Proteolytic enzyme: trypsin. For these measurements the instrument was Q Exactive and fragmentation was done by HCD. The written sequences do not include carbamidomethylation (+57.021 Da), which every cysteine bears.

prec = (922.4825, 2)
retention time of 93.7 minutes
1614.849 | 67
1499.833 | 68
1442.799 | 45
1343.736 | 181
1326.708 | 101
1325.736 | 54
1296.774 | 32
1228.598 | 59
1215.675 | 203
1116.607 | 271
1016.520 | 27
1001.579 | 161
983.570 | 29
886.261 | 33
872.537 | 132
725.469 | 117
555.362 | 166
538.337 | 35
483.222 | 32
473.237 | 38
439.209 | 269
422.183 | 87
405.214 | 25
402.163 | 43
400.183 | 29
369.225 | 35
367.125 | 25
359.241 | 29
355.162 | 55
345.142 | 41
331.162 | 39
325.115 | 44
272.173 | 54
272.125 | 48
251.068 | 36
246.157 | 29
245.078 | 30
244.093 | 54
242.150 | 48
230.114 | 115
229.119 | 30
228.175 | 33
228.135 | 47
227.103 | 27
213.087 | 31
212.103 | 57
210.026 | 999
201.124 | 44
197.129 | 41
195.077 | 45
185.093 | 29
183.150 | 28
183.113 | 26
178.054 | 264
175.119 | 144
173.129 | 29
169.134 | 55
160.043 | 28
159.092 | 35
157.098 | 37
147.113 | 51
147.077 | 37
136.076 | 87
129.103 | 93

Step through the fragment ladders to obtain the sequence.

The precursor m/z of 922.4825 at charge 2+ translates to a neutral mass of 1842.950 Da.

Beginning at water plus a proton (19.018), read the y ions from the C-terminus:
y1 175.119: +156.101 = R
y2 246.157: +71.038 = A
y3 359.241: +113.084 = L/I
y5 555.362: +196.121 = a mass that would fit P + V
y7 725.469: +170.107 = a mass that would fit A + V, or G + L/I
y8 872.537: +147.068 = F
y9 1001.579: +129.042 = E
y10 1116.607: +115.028 = D
y11 1215.675: +99.068 = V
y12 1343.736: +128.061 = Q
y13 1442.799: +99.063 = V
y14 1499.833: +57.034 = G
y15 1614.849: +115.016 = D
Going from the last y ion to the whole peptide (MH+): 229.11 = a mass that would fit Q + T

Start at 1.007 (a proton) and follow the b series from the N-terminus:
b2 230.114: +229.107 = a mass that would fit Q + T
b3 345.142: +115.028 = D
b4 402.163: +57.021 = G

What the steps support is <gap 229.107>DGVQVDEF<gap 170.107><gap 196.121>LAR; they leave the rest open. Read L as L or I.

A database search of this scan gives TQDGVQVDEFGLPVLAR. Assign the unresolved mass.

TQ accounts for the 229.107 gap (calc. 229.106).
GL accounts for the 170.107 gap (calc. 170.106).
PV accounts for the 196.121 gap (calc. 196.121).
The whole peptide comes to 1842.948 Da, against 1842.950 measured.

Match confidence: near certain
Ions assigned: 175.119 -> y1, 246.157 -> y2, 359.241 -> y3, 555.362 -> y5, 725.469 -> y7, 872.537 -> y8, 1001.579 -> y9, 1116.607 -> y10, 1215.675 -> y11, 1343.736 -> y12, 1442.799 -> y13, 1499.833 -> y14, 1614.849 -> y15, 230.114 -> b2, 345.142 -> b3, 402.163 -> b4, 538.337 -> y5-NH3, 983.570 -> y9-H2O, 1325.736 -> y12-H2O, 1326.708 -> y12-NH3, 212.103 -> b2-H2O, 213.087 -> b2-NH3, 483.222 -> b5-H2O, 129.103 -> internal GV-CO, 157.098 -> internal GV, 169.134 -> internal PV-CO, 197.129 -> internal PV, 228.135 -> internal VQ, 244.093 -> internal QD, 245.078 -> internal DE, 272.125 -> internal DGV, 400.183 -> internal QDGV